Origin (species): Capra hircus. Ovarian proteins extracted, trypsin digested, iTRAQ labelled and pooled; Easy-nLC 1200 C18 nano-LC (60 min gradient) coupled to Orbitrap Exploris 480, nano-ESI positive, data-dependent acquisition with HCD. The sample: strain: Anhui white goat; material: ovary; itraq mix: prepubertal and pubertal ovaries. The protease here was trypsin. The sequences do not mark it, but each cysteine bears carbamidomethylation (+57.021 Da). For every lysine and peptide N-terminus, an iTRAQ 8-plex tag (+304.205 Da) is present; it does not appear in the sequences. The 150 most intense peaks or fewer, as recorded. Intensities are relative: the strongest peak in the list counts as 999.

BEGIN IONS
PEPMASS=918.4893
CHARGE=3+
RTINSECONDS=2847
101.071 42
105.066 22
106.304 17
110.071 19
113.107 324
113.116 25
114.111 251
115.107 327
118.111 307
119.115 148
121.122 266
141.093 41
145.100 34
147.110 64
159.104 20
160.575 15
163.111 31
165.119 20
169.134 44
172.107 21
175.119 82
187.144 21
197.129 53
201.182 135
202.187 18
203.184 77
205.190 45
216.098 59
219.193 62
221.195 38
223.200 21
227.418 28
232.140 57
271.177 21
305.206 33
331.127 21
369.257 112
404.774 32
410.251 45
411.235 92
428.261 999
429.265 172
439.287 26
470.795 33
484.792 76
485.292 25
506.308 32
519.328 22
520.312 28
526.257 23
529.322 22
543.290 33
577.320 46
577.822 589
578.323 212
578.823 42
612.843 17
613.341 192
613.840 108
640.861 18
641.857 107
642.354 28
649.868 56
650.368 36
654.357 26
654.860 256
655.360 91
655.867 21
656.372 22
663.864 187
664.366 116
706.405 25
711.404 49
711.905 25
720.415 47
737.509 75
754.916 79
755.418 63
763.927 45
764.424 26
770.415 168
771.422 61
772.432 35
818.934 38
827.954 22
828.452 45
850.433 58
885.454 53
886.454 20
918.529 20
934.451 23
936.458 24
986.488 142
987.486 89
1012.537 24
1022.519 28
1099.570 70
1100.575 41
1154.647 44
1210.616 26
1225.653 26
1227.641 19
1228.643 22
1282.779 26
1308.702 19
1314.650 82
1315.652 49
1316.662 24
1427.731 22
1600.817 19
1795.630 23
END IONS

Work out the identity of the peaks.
[(175.119, "y1 +R"), (232.140, "y2 +G"), (428.261, "y4 +PV"), (543.290, "y5 +D"), (656.372, "y6 +I"), (770.415, "y7 +N"), (885.454, "y8 +N(+0.98)"), (986.488, "y9 +T"), (1099.570, "y10 +I"), (1227.641, "y11 +Q"), (1314.650, "y12 +S"), (1427.731, "y13 +L"), (737.509, "b1 +K"), (369.257, "b1++"), (404.774, "b2++ +A"), (484.792, "b3++ +C"), (520.312, "b4++ +A"), (1154.647, "b5 +D"), (577.822, "b5++"), (613.341, "b6++ +A"), (663.864, "b7++ +T"), (720.415, "b8++ +L"), (763.927, "b9++ +S"), (827.954, "b10++ +Q"), (410.251, "y4-H2O"), (411.235, "y4-NH3"), (526.257, "y5-NH3"), (1210.616, "y11-NH3"), (1308.702, "b7-H2O"), (654.860, "b7-H2O++"), (711.404, "b8-H2O++"), (754.916, "b9-H2O++"), (818.934, "b10-H2O++"), (169.134, "int. PV-CO"), (197.129, "int. PV"), (216.098, "int. SQ"), (101.071, "imm Q"), (113.107, "reporter ion"), (113.116, "reporter ion"), (114.111, "reporter ion"), (115.107, "reporter ion"), (118.111, "reporter ion"), (119.115, "reporter ion"), (121.122, "reporter ion"), (429.265, "y4 M+1"), (485.292, "b3++ M+1"), (578.323, "b5++ M+1"), (578.823, "b5++ M+2"), (613.840, "b6++ M+1"), (655.360, "b7-H2O++ M+1"), (655.867, "b7-H2O++ M+2"), (664.366, "b7++ M+1"), (711.905, "b8-H2O++ M+1"), (755.418, "b9-H2O++ M+1"), (764.424, "b9++ M+1"), (771.422, "y7 M+1"), (772.432, "y7 M+2"), (886.454, "y8 M+1"), (987.486, "y9 M+1"), (1100.575, "y10 M+1"), (1228.643, "y11 M+1"), (1315.652, "y12 M+1"), (1316.662, "y12 M+2")]

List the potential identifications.
#1 KACADATLSQITN(+0.98)NIDPVGR | 98%